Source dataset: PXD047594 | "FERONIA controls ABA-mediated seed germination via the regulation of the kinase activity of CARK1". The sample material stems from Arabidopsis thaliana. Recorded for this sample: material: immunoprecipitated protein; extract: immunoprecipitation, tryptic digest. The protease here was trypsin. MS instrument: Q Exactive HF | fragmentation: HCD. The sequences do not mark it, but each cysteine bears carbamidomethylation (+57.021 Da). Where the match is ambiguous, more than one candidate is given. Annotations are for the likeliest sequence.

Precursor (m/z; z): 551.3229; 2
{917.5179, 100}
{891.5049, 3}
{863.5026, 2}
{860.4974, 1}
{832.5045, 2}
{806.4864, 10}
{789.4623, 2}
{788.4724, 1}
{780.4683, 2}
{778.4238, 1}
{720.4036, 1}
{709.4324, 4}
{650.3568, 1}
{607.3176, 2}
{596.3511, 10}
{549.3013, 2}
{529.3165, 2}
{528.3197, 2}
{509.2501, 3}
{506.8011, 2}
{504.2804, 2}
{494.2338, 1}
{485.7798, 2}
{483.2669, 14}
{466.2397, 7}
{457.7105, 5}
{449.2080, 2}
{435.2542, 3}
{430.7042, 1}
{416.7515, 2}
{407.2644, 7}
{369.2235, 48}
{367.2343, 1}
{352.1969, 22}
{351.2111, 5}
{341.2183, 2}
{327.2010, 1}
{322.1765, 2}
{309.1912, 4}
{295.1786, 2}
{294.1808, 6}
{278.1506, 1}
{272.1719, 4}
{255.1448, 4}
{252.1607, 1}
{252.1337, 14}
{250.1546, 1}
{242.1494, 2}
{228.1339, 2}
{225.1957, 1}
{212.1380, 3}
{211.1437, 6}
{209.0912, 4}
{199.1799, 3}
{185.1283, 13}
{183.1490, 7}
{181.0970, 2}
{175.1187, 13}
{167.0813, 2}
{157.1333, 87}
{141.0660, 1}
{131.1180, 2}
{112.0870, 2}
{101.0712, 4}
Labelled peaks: 175.1187 (y1 +R), 272.1719 (y2 +P), 369.2235 (y3 +P), 483.2669 (y4 +N), 596.3511 (y5 +L), 709.4324 (y6 +L), 806.4864 (y7 +P), 917.5179 (y8 +Q(-nh3)), 185.1283 (b2 +AL), 255.1448 (y2-17), 351.2111 (y3-18), 352.1969 (y3-17), 466.2397 (y4-17), 789.4623 (y7-17), 278.1506 (b3-18), 157.1333 (a2), 181.0970 (int Q(-nh3)P-28), 183.1490 (int PL-28), 209.0912 (int Q(-nh3)P), 211.1437 (int PL), 228.1339 (int LN), 322.1765 (int LQ(-nh3)P), 341.2183 (int LLN), 112.0870 (Imm-R-17)
Best hit: ALQ(-nh3)PLLNPPR 0.90
Mods: ammonia loss on Q3; Calculated monoisotopic mass: 1100.6342 Da; Explained intensity: 79%; Neutral mass: 1100.631 Da; Order not shown by the fragments: A1-L2